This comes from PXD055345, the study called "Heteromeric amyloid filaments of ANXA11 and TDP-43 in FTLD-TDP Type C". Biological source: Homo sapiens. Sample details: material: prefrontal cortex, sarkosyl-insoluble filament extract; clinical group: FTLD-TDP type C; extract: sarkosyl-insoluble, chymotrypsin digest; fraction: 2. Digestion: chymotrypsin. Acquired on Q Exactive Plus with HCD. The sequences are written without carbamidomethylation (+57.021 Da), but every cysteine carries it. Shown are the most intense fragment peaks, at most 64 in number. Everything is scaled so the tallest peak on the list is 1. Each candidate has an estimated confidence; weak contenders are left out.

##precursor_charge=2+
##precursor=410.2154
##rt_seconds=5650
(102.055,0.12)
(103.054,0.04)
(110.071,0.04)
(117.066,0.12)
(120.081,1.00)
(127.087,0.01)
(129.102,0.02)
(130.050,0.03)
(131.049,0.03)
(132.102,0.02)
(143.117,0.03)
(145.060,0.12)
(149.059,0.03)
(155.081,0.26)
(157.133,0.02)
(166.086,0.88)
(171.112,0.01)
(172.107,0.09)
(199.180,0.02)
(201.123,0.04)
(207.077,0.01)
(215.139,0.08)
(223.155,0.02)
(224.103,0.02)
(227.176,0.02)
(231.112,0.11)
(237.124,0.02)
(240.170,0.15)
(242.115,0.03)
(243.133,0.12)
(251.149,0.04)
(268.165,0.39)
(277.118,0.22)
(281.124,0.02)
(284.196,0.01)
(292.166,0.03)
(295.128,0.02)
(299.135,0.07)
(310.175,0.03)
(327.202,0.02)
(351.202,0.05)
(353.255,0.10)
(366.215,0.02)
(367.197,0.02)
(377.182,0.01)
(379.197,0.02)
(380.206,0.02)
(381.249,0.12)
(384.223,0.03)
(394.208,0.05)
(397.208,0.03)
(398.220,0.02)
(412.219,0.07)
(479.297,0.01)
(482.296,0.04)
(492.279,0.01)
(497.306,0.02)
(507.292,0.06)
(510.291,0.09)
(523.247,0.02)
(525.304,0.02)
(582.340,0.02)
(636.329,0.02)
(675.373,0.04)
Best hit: GSPGILEF 0.99
Modifications: none
Precursor error: -1.4 ppm
Backbone bonds with an ion: 6 of 7
Labelled peaks: 102.055 (E immonium), 117.066 (a2), 120.081 (F immonium), 127.087 (int(PG-CO)), 143.117 (int(GI-CO)), 145.060 (b2), 155.081 (int(PG)), 166.086 (y1), 171.112 (int(GI)), 199.180 (int(IL-CO)), 215.139 (int(LE-CO)), 224.103 (b3-H2O), 227.176 (int(IL)), 242.115 (b3), 243.133 (int(LE)), 268.165 (int(PGI)), 277.118 (y2-H2O), 281.124 (b4-H2O), 284.196 (int(GIL)), 295.128 (y2), 299.135 (b4), 381.249 (int(PGIL)), 384.223 (a5), 394.208 (b5-H2O), 412.219 (b5), 497.306 (a6), 507.292 (b6-H2O), 510.291 (int(PGILE)), 525.304 (b6), 636.329 (b7-H2O), 675.373 (y6)